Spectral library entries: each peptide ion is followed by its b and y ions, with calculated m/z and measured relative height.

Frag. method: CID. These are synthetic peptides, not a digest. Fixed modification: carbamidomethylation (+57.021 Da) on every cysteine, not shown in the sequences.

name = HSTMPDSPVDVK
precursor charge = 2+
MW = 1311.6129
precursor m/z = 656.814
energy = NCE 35
MZ|RA|Ion
225.098|28.0|b2
246.181|51.8|y2
322.684|0.5|y6^2+
326.146|6.7|b3
335.137|0.3|b6^2+
361.208|6.4|y3
380.198|0.3|y7^2+
427.179|0.9|b8^2+
457.186|32.5|b4
460.277|1.5|y4
494.244|2.3|y9^2+
554.239|2.1|b5
557.329|22.9|y5
583.761|6.9|b11^2+
588.284|4.8|y11^2+
644.361|58.3|y6
669.266|25.5|b6
756.298|11.0|b7
759.388|3.9|y7
853.351|0.7|b8
856.441|100.0|y8
952.419|8.2|b9
987.482|23.0|y9
1067.446|88.5|b10
1088.529|70.3|y10
1166.515|17.5|b11
1175.561|33.6|y11

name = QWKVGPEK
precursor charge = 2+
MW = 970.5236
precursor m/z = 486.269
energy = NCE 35
MZ|RA|Ion
147.113|13.8|y1
276.155|2.2|y2
300.169|1.9|b5^2+
315.145|15.2|b2
329.200|13.8|y6^2+
373.208|14.9|y3
413.216|56.3|b7^2+
422.240|15.6|y7^2+
430.230|100.0|y4
443.240|14.4|b3
529.298|54.9|y5
542.309|12.3|b4
599.330|4.4|b5
657.393|55.5|y6
696.383|1.7|b6
825.425|29.4|b7
843.472|19.8|y7

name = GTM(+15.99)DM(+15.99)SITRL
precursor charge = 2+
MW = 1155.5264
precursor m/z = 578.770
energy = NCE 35
MZ|RA|Ion
288.203|18.9|y2
295.187|0.1|y5^2+
306.112|1.3|b3
368.705|0.3|y6^2+
389.251|30.5|y3
421.139|4.1|b4
426.218|0.6|y7^2+
499.736|50.7|y8^2+
502.335|8.0|y4
513.223|100.0|b9^2+
550.260|6.4|y9^2+
568.174|3.5|b5
589.367|13.4|y5
655.206|1.7|b6
736.402|8.5|y6
768.290|7.4|b7
851.429|24.8|y7
869.338|5.2|b8
998.465|3.6|y8
1025.439|0.6|b9

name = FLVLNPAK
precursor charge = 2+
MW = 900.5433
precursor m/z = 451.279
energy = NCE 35
MZ|RA|Ion
147.113|0.4|y1
215.126|0.1|y4^2+
218.150|0.2|y2
261.160|39.8|b2
271.668|0.1|y5^2+
315.203|5.8|y3
321.203|1.5|y6^2+
360.228|12.0|b3
377.745|0.8|y7^2+
429.246|7.4|y4
473.312|2.1|b4
542.330|29.3|y5
587.355|1.6|b5
641.398|100.0|y6
684.408|0.2|b6
754.482|3.0|y7
755.445|1.8|b7

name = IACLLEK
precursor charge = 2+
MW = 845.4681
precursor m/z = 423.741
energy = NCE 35
MZ|RA|Ion
147.113|2.2|y1
185.128|20.7|b2
251.665|0.1|y4^2+
276.155|3.5|y2
331.681|5.2|y5^2+
345.159|6.3|b3
389.239|4.0|y3
458.243|2.5|b4
502.324|8.9|y4
571.327|3.2|b5
662.354|100.0|y5
700.370|4.2|b6
733.391|36.3|y6

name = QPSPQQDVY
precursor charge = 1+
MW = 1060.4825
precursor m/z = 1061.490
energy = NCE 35
MZ|RA|Ion
313.151|16.7|b3
396.177|0.4|y3
410.203|12.7|b4
524.235|9.2|y4
538.262|18.1|b5
652.294|1.6|y5
666.321|4.8|b6
749.346|100.0|y6
781.348|7.1|b7
836.378|38.9|y7
880.416|39.4|b8
933.431|8.3|y8

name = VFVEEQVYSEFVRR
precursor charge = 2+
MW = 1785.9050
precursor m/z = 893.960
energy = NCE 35
MZ|RA|Ion
331.220|2.2|y2
346.213|8.9|b3
430.288|3.9|y3
475.255|9.3|b4
528.285|6.9|y8^2+
577.357|23.9|y4
592.315|77.8|y9^2+
604.298|7.0|b5
656.836|100.0|y10^2+
706.399|7.1|y5
721.357|15.4|y11^2+
732.356|18.2|b6
770.891|22.1|y12^2+
793.432|15.8|y6
806.904|5.9|b13^2+
831.425|11.4|b7
844.426|21.4|y13^2+
956.495|15.0|y7
994.488|9.8|b8
1055.563|9.2|y8
1081.520|2.7|b9
1183.622|7.1|y9
1210.563|4.5|b10
1312.664|3.5|y10
1357.631|1.7|b11
1441.707|3.2|y11
1456.699|2.7|b12
1540.775|1.2|y12
1612.801|34.4|b13
1687.844|0.4|y13

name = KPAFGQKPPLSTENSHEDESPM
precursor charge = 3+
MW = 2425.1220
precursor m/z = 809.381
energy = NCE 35
MZ|RA|Ion
226.155|0.2|b2
247.111|10.0|y2
251.145|0.2|b5^2+
297.192|0.5|b3
315.174|0.1|b6^2+
334.143|2.7|y3
379.221|0.1|b7^2+
422.661|0.2|y7^2+
427.748|0.9|b8^2+
444.261|1.3|b4
463.186|0.7|y4
466.177|0.1|y8^2+
476.274|0.5|b9^2+
501.282|0.8|b5
523.198|0.3|y9^2+
532.816|3.0|b10^2+
576.332|1.5|b11^2+
578.213|0.3|y5
629.341|2.8|b6
638.243|0.6|y11^2+
691.377|3.3|b13^2+
707.255|1.3|y6
738.301|1.3|y13^2+
748.399|1.7|b14^2+
757.436|4.5|b7
786.828|1.6|y14^2+
835.354|5.5|y15^2+
844.314|1.1|y7
854.488|0.4|b8
860.444|3.5|b16^2+
899.402|1.3|y16^2+
924.966|7.7|b17^2+
931.346|1.4|y8
951.541|0.6|b9
963.431|0.6|y17^2+
982.479|11.4|b18^2+
991.942|1.9|y18^2+
1045.389|2.3|y9
1047.000|23.8|b19^2+
1064.625|1.7|b10
1065.476|4.0|y19^2+
1090.516|100.0|b20^2+
1100.994|7.4|y20^2+
1139.043|0.5|b21^2+
1149.521|10.2|y21^2+
1151.657|0.7|b11
1174.432|0.4|y10
1252.705|0.2|b12
1275.479|1.0|y11
1362.511|1.3|y12
1381.747|0.3|b13
1475.595|0.1|y13
1495.790|0.1|b14
1572.648|0.3|y14
1669.701|0.7|y15
1797.796|0.1|y16